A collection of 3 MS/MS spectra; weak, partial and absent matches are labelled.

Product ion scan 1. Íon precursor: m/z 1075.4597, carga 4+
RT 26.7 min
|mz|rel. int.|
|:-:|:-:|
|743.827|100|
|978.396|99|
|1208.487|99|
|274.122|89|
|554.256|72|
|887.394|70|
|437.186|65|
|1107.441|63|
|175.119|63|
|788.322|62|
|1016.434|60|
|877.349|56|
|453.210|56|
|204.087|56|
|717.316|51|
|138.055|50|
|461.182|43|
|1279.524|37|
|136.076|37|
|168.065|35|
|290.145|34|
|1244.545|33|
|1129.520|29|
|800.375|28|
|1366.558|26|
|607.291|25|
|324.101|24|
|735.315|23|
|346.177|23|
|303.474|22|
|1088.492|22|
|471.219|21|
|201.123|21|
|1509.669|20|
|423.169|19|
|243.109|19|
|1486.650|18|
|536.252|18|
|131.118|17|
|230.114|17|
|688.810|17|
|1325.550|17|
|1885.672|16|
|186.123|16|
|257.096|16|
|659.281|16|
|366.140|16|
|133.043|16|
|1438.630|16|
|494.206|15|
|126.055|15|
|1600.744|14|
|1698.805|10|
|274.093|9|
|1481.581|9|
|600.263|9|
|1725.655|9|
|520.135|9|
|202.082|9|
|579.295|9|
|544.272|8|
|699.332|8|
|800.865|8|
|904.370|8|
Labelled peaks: 175.119 = y1+ | 290.145 = y2+ | 453.210 = y3+ | 554.256 = y4+ | 717.316 = y5+ | 877.349 = y6+ | 978.396 = y7+ | 1107.441 = y8+ | 1208.487 = y9+ | 1279.524 = y10+ | 1366.558 = y11+ | 1481.581 = y12+ | 1725.655 = y14+ | 1885.672 = y15+ | 186.123 = b1+ | 461.182 = b3+ | 659.281 = b5+ | 788.322 = b6+ | 887.394 = b7+ | 1016.434 = b8+ | 1129.520 = b9+ | 1244.545 = b10+ | 1486.650 = b12+ | 743.827 = b12++ | 800.375 = b13++ | 1698.805 = b14+ | 735.315 = b12-NH3++ | 201.123 = int(VT) | 202.082 = int(SN) | 230.114 = int(TQ) | 243.109 = int(NQ) | 274.122 = int(IC[Carbamidomethyl]) | 324.101 = int(C[Carbamidomethyl]Y) | 471.219 = int(LDNQ) | 520.135 = int(C[Carbamidomethyl]DED) | 133.043 = immonium C(cam) | 136.076 = immonium Y
Putative peptide: [Carbamidomethyl]-KC[Carbamidomethyl]DPTEVELDNQIVTATQSNIC[Carbamidomethyl]DEDSATETC[Carbamidomethyl]YTYDR
P(correct): 80%
Other possibilities: K[Carbamidomethyl]C[Carbamidomethyl]DPTEVELDNQIVTATQSNIC[Carbamidomethyl]DEDSATETC[Carbamidomethyl]YTYDR (5%)
Localization is not certain.
Taxon: Homo sapiens

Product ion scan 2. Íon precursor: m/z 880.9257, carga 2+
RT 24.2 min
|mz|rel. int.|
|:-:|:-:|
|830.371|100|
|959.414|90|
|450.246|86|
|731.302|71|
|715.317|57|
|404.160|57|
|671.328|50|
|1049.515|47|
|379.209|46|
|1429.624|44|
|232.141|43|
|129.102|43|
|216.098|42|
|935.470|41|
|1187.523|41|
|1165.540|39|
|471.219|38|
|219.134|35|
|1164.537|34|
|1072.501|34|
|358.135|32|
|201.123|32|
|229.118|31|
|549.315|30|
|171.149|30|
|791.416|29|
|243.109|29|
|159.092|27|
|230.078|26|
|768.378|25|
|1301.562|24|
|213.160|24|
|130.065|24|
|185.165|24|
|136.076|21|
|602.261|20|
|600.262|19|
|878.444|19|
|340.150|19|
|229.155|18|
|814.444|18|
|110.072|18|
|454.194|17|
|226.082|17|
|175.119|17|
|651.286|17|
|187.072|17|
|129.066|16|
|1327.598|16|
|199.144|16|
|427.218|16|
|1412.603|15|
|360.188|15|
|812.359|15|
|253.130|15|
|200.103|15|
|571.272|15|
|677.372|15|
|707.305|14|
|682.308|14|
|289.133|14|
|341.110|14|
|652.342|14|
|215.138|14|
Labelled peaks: 219.134 = y2+ | 289.133 = b2+ | 404.160 = b3+ | 602.261 = b5+ | 731.302 = b6+ | 830.371 = b7+ | 959.414 = b8+ | 1072.501 = b9+ | 1187.523 = b10+ | 1301.562 = b11+ | 651.286 = b11++ | 1429.624 = b12+ | 715.317 = b12++ | 201.123 = y2-H2O+ | 812.359 = b7-H2O+ | 1412.603 = b12-NH3+ | 358.135 = int(DNQ) | 427.218 = int(PTEV) | 471.219 = int(LDNQ)
Putative peptide: KC[Carbamidomethyl]DPTEVELDNQIVT
P(correct): 99%
Other possibilities: none
Precursor mass error: +4.0 ppm | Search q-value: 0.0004 | Taxon: Homo sapiens

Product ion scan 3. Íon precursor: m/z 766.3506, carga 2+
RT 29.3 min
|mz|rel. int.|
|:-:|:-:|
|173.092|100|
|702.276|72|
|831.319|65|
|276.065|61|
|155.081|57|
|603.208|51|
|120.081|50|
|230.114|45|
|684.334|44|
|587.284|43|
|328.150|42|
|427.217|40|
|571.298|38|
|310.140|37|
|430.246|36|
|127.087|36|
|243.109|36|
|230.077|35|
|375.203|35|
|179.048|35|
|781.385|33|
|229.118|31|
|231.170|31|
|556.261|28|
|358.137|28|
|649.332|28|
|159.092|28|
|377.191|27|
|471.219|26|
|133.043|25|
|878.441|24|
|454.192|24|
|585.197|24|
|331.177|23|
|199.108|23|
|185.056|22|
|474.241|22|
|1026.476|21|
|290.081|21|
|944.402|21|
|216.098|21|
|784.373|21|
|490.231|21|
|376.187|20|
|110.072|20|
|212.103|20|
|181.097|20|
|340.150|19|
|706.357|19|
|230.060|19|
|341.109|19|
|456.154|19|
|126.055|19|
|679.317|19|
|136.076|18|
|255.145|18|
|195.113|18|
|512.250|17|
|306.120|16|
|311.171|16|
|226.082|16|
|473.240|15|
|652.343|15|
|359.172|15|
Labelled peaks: 231.170 = y2+ | 276.065 = b2+ | 603.208 = b5+ | 702.276 = b6+ | 831.319 = b7+ | 944.402 = b8+ | 456.154 = b4-H2O+ | 585.197 = b5-H2O+ | 133.043 = a1+
Putative peptide: C[Carbamidomethyl]DPTEVELDNQIV
P(correct): 99%
Other possibilities: none
Precursor mass error: -0.4 ppm | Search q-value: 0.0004 | Taxon: Homo sapiens

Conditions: The analysed material came from Homo sapiens. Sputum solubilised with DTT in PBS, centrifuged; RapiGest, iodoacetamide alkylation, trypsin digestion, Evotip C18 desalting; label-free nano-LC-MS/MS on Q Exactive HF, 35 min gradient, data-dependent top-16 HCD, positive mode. Enzymatic digestion was performed using trypsin. Data were collected on Q Exactive HF.